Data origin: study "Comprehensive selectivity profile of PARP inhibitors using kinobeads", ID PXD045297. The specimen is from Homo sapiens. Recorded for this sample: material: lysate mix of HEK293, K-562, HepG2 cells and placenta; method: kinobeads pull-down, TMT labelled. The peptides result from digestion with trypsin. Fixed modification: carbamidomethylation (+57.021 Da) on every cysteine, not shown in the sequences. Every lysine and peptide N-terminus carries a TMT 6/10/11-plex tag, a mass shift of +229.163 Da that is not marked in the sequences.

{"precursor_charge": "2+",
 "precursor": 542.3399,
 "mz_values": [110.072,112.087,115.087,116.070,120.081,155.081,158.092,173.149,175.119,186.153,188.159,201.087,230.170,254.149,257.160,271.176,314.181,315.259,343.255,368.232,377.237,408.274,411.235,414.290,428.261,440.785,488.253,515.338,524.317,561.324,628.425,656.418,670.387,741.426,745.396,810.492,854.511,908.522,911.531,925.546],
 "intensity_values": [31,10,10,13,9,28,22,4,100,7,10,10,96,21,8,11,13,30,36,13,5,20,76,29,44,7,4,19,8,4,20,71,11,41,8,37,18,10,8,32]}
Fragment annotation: 175.119 y1+, 428.261 y4+, 271.176 y5++, 670.387 y6+, 741.426 y7+, 343.255 b1+, 414.290 b2+, 656.418 b4+, 810.492 b6+, 158.092 y1-NH3+, 257.160 y2-NH3+, 314.181 y3-NH3+, 411.235 y4-NH3+, 524.317 y5-NH3+, 315.259 a1+, 515.338 a3+, 628.425 a4+, 155.081 int(PG), 201.087 int(AE), 254.149 int(PGV), 112.087 immonium R-NH3, 230.170 cleaved tag
Peptide call: LAEIPGVR
P(correct): 0.99
PTMs: only the fixed ones
Elemental formula: C46[13C]4H87N12[15N]O13
Calculated monoisotopic mass: 1082.6651 Da
Error: +0.2 ppm
Share of listed intensity explained: 78%
Cleavages seen: 6 of 7
Protein: Isochorismatase domain-containing protein 1 (ISOC1, Q96CN7)
Location: 196-203
Protein's organism: Homo sapiens